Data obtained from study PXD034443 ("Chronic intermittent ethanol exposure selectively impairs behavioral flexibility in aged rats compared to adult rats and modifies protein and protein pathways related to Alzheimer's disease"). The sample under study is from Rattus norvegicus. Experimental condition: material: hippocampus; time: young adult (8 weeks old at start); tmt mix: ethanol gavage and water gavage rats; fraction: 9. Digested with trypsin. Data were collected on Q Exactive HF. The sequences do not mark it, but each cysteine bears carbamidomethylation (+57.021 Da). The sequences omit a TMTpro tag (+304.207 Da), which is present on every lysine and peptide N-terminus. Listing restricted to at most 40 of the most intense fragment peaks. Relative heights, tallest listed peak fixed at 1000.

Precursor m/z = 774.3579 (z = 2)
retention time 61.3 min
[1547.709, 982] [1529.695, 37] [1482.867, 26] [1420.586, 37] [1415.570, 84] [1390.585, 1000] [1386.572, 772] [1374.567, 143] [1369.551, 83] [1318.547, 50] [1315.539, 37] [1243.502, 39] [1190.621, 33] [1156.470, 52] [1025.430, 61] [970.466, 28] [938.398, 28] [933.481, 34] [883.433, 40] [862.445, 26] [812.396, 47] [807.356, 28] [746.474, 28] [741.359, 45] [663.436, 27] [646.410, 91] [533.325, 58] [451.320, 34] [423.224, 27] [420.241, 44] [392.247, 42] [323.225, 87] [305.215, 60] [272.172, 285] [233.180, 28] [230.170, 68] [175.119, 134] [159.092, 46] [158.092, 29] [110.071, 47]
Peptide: SMSMAASCWGR - 90%
Modifications: only the fixed ones
Chemical formula: C57[13C]7H103N17[15N]2O19S3
Theoretical neutral mass: 1546.7015 Da
Share of listed intensity explained: 33%
Cleavages seen: 8 of 10
Protein match: Phosphatidylinositol transfer protein, membrane-associated 2 (Pitpnm2, A0A8I6AUE0)
Position in protein: 1360-1370
Assigned peaks:
y1-NH3	158.092
immonium W	159.092
y1	175.119
intact tag	305.215
b1	392.247
b4	741.359
y7	807.356
b5	812.396
b6	883.433
y8	938.398
b7	970.466
y9	1025.430
y10	1156.470
precursor	1547.709